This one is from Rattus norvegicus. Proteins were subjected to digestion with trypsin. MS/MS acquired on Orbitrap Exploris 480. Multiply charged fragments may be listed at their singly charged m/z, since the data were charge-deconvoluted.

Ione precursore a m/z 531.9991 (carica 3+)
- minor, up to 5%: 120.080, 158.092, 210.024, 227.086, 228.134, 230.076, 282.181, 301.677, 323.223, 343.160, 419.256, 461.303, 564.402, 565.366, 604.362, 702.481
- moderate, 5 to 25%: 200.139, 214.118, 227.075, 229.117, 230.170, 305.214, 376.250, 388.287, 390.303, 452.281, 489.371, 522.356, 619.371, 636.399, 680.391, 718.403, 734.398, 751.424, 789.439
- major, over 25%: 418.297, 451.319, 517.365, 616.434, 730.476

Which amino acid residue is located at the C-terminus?
Lysine, i.e. K.

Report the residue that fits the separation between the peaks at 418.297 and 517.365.
Here the gap is 99.068, a match for valine (V) with its residue mass of 99.068.

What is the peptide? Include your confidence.
[+304.2071]-LVVNIDNAK[+304.2071]
Match probability: 0.99
Alternative assignments: n/a

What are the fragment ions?
internal NI-CO (200.14), internal VN (214.12), internal NI (228.13), internal ID (229.12), internal DN (230.08), intact tag (305.21), internal NID (343.16), a1 (390.30), b1 (418.30), y1 (451.32), a2 (489.37), b2 (517.37), y2 (522.36), b3 (616.43), y3-NH3 (619.37), y3 (636.40), a4 (702.48), b4 (730.48), y4-NH3 (734.40), y4 (751.42)

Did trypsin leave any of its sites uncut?
None.

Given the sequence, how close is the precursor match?
Compared with the calculated m/z (531.9988), the error amounts to +0.5 ppm.

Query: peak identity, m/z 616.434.
m/z 616.434 represents b3, namely the first 3 residues (LVV), charge 1+.

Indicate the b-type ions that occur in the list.
b1, b2, b3 and b4.